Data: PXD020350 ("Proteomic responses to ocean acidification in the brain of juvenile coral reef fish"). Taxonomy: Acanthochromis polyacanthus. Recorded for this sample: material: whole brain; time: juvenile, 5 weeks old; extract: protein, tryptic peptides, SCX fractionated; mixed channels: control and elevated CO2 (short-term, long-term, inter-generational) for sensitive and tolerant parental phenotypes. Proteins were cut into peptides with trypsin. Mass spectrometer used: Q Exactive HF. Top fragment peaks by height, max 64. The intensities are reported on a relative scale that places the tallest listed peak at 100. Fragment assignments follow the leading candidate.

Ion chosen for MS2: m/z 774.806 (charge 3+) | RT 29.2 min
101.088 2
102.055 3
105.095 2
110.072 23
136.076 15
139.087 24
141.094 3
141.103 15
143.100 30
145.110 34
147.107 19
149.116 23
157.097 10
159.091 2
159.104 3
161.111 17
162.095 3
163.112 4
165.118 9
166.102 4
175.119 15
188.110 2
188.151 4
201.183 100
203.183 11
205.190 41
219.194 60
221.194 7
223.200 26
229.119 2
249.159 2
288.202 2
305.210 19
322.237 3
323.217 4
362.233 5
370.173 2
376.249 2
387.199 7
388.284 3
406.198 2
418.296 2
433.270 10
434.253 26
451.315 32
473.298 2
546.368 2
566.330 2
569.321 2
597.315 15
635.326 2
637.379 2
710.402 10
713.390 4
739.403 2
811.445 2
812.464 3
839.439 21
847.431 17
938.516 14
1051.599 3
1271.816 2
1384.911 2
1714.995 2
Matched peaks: 102.055 = imm(E); 136.076 = imm(Y); 305.210 = cleaved tag; 434.253 = b1; 451.315 = y1; 569.321 = a2; 597.315 = b2; 710.402 = b3; 811.445 = a4; 839.439 = b4; 938.516 = b5; 1051.599 = b6; 1271.816 = y6; 1384.911 = y7
Rank 1: [iTRAQ8plex]-EYIEVITSSIK[iTRAQ8plex]K[iTRAQ8plex]
How sure: 99%
PTMs: an iTRAQ 8-plex tag on the N-terminus, an iTRAQ 8-plex tag on K11 and an iTRAQ 8-plex tag on K12 | Formula: C85[13C]21H180N23[15N]3O30 | Monoisotopic mass: 2321.3974 Da | Share of listed intensity explained: 22% | Bond coverage: 7 of 11 | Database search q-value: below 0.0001 | Measured neutral mass: 2321.396 Da